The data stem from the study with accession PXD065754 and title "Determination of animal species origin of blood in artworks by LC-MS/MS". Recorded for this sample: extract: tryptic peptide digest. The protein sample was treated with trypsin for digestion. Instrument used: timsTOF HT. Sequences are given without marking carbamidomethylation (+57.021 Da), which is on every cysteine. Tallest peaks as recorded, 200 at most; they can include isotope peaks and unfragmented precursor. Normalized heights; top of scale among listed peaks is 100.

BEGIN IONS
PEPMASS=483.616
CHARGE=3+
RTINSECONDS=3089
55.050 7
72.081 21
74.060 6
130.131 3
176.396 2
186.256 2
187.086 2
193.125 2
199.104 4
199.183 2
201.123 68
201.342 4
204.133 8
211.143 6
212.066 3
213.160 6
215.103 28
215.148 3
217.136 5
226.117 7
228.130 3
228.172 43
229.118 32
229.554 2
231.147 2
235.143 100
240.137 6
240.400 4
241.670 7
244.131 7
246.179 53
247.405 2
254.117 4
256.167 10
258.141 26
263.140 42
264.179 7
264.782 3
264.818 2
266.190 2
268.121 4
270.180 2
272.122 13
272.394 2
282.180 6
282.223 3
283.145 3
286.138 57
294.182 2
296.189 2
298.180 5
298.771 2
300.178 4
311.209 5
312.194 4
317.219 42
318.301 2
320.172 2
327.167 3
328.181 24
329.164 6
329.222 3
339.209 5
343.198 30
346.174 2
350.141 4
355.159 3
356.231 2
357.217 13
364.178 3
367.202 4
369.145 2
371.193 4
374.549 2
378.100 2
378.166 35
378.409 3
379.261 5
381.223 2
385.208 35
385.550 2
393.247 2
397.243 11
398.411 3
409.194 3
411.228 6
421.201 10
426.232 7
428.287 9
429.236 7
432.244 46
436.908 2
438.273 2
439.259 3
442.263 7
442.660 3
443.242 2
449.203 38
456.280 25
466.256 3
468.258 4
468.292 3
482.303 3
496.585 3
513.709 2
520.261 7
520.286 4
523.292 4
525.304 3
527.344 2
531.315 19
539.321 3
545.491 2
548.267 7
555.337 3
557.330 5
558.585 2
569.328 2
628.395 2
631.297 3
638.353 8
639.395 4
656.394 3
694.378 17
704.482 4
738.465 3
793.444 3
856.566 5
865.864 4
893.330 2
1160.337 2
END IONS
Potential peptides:
1) VKDLVTVYVDAVK [0.98]
Mods: none
Molecular formula: C67H113N15O20
Bonds covered: 10 of 12
Identified fragments: 72.081 -> immonium V, 74.060 -> y1^2, 211.143 -> b2-NH3, 228.172 -> b2, 246.179 -> y2, 286.138 -> internal-VDA, 317.219 -> y3, 343.198 -> b3, 378.166 -> internal-YVD, 385.208 -> internal-VDAV, 428.287 -> a4, 429.236 -> internal-DLVT, 432.244 -> y4, 438.273 -> b4-H2O, 439.259 -> b4-NH3, 449.203 -> internal-YVDA, 456.280 -> b4, 531.315 -> y5, 656.394 -> b6, 694.378 -> y6, 793.444 -> y7